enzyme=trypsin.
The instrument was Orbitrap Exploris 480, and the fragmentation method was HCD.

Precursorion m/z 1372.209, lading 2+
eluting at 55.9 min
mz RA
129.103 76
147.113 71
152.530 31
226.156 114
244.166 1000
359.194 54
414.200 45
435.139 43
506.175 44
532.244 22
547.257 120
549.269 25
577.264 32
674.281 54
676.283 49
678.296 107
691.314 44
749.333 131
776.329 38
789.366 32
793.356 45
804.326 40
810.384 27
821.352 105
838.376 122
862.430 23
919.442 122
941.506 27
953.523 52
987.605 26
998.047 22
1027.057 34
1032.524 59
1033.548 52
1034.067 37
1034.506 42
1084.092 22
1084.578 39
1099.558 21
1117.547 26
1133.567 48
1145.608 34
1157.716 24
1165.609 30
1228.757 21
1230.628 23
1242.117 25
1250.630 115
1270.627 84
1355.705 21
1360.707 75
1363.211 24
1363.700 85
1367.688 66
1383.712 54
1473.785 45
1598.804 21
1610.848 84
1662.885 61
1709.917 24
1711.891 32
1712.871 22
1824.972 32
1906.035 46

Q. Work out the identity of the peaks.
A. 129.103 is y1-H2O, 147.113 is y1, 226.156 is y2-H2O, 244.166 is y2, 359.194 is y3, 414.200 is b4, 435.139 is int. MGMD, 547.257 is y5, 549.269 is a5, 577.264 is b5, 674.281 is b6-NH3, 678.296 is y6, 691.314 is b6, 749.333 is y7, 810.384 is a7, 821.352 is b7-NH3, 838.376 is b7, 919.442 is y9, 941.506 is b17 2+, 953.523 is y18 2+, 998.047 is b18 2+, 1027.057 is y19 2+, 1032.524 is y10, 1034.506 is b9, 1133.567 is b10, 1145.608 is y11, 1165.609 is y21 2+, 1242.117 is b23-NH3 2+, 1250.630 is b23 2+, 1270.627 is b11, 1360.707 is y13, 1363.211 is prec-H2O 2+, 1363.700 is prec-NH3 2+, 1383.712 is b12, 1473.785 is y14, 1598.804 is b14, 1610.848 is y15, 1709.917 is y16, 1711.891 is b15, 1824.972 is b16, 1906.035 is y18

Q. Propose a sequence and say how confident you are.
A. LGNEYNFPVVHLSQLLGLAMGMDPK
Match probability: 99%
Next best: -

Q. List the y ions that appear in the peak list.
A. y1, y2, y3, y5, y6, y7, y9, y10, y11, y13, y14, y15, y16, y18, y19 and y21.

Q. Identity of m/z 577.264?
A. The m/z 577.264 peak is b5, meaning the first 5 residues (LGNEY), charge 1+.

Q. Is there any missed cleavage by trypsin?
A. None present.